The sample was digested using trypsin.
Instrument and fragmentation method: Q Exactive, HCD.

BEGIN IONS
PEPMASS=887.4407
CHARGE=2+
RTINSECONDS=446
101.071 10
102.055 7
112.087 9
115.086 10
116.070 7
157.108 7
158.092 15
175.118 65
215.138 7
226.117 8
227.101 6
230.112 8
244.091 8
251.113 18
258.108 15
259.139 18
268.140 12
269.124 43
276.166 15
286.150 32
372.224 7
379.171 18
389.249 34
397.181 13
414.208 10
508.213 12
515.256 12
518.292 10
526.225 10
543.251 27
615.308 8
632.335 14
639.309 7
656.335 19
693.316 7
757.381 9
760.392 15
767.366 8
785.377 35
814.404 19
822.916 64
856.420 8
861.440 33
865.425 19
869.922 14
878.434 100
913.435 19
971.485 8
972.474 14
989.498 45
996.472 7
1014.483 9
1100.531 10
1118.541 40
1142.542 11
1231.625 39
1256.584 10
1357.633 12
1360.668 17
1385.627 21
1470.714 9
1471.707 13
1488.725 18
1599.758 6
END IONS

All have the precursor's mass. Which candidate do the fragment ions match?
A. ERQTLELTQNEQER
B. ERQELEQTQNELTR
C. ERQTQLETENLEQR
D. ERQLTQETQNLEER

(B)

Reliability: almost certain, 99%
Assignments: 878.434 p-H2O++, 175.118 y1, 822.916 y13++, 989.498 y8, 269.124 b2-NH3, 1118.541 y9, 1231.625 y10, 785.377 b6, 389.249 y3, 861.440 y7, 286.150 b2, 543.251 b4, 1385.627 b11, 656.335 b5, 913.435 b7, 814.404 y13-NH3++, 1488.725 y12, 259.139 y2-NH3, 1360.668 y11, 760.392 y6, 276.166 y2, 158.092 y1-NH3, 258.108 internal-QE, 972.474 y8-NH3, 632.335 y5, 1471.707 y12-NH3, 397.181 b3-NH3, 1357.633 a11, 515.256 a4, 268.140 b2-H2O, 1142.542 b9, 1256.584 b10, 526.225 b4-NH3, 518.292 y4, 414.208 b3, 101.071 immonium Q, 1100.531 y9-H2O, 112.087 immonium R-NH3, 757.381 a6, 1470.714 y12-H2O, 1014.483 b8, 767.366 b6-H2O, 615.308 y5-NH3, 230.112 internal-QT, 971.485 y8-H2O, 244.091 internal-NE, 372.224 y3-NH3, 102.055 a1, 996.472 b8-H2O, 693.316 b11++, 639.309 b5-NH3, 157.108 y1-H2O, 215.138 internal-LT, 1599.758 b13